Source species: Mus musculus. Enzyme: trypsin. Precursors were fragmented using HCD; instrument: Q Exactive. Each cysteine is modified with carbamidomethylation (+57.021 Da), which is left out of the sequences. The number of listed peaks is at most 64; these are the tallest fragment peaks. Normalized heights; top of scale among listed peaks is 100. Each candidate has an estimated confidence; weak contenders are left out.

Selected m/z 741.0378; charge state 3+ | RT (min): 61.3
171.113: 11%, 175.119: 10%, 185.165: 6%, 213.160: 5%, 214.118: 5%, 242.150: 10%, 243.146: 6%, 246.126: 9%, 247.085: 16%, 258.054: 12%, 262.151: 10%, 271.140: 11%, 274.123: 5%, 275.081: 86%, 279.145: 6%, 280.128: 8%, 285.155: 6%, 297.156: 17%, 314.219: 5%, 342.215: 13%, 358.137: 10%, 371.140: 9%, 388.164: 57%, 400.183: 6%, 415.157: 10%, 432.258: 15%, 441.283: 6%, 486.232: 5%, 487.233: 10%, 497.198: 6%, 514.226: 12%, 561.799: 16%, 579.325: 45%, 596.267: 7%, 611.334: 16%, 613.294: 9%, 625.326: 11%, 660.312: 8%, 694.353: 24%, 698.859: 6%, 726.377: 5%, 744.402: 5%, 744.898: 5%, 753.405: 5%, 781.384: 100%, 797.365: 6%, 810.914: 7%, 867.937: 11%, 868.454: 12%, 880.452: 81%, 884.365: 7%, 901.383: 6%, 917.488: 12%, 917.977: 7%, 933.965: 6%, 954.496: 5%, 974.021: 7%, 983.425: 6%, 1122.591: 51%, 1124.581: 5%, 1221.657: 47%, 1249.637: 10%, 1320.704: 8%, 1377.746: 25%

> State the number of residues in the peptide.
19 residues.

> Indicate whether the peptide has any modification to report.
Yes (a diglycine remnant of ubiquitin on K11).

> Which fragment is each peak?
175.119 (y1); 262.151 (y2); 432.258 (y4); 579.325 (y5); 694.353 (y6); 781.384 (y7); 880.452 (y8); 1122.591 (y9); 561.799 (y9^2); 1221.657 (y10); 611.334 (y10^2); 1377.746 (y12); 753.405 (y13^2); 810.914 (y14^2); 867.937 (y15^2); 974.021 (y17^2); 275.081 (b2); 388.164 (b3); 487.233 (b4); 901.383 (b8); 744.402 (y13-18^2); 744.898 (y13-17^2); 258.054 (b2-17); 371.140 (b3-17); 884.365 (b8-17); 983.425 (b9-17); 247.085 (a2); 171.113 (int. GL); 185.165 (int. LV-28); 213.160 (int. LV); 214.118 (int. VN); 246.126 (int. CL-28); 274.123 (int. CL); 285.155 (int. QGV); 314.219 (int. VK(+114.04)-28); 342.215 (int. VK(+114.04)); 358.137 (int. NDQ); 400.183 (int. DQGV); 415.157 (int. NDQG); 441.283 (int. VVK(+114.04))

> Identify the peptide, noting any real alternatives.
NCLVNDQGVVK(+114.04)VSDFGLSR
Chance of being right: 99%
Lower-ranked matches: none

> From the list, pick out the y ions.
y1, y2, y4, y5, y6, y7, y8, y9, y10, y12, y13, y14, y15 and y17.